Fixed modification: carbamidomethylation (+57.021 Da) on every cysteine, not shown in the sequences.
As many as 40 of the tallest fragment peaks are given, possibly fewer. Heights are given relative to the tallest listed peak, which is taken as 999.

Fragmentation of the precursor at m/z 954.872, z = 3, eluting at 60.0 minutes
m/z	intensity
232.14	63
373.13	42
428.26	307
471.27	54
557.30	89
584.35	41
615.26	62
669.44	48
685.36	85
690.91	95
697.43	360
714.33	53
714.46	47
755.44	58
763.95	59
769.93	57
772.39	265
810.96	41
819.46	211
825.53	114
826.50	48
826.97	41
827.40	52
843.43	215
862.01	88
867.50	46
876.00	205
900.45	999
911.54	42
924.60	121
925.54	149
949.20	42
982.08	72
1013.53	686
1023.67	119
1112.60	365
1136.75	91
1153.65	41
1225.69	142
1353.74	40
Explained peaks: 232.14 [y2 +GR], 428.26 [y4 +PV], 557.30 [y5 +E], 685.36 [y6 +Q], 772.39 [y7 +S], 843.43 [y8 +A], 900.45 [y9 +G], 1013.53 [y10 +L], 1112.60 [y11 +V], 1225.69 [y12 +L], 1353.74 [y13 +Q], 471.27 [b5], 584.35 [b6 +L], 697.43 [b7 +I], 825.53 [b8 +K], 924.60 [b9 +V], 1023.67 [b10 +V], 1136.75 [b11 +I], 690.91 [b13++ +ED], 755.44 [b14++ +E], 819.46 [b15++ +Q], 876.00 [b16++ +L], 925.54 [b17++ +V], 982.08 [b18++ +L], 1153.65 [b22++], 810.96 [b15-NH3++], 867.50 [b16-NH3++], 669.44 [a7], 949.20 [precursor-NH3+++], 373.13 [int DEQ]
Call: AGSVRLIKVVIEDEQLVLGASQEPVGR (confidence 99%)
Modified residues: none
Formula: C125H216N36O40
Intensity explained: 90%
Bond coverage: 19 of 26
Protein match: Twinfilin-2 (TWF2, Q6IBS0)
Species: Homo sapiens

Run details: Sample organism: Homo sapiens. The peptides come from proteins digested with trypsin. MS2 fragmentation method: HCD.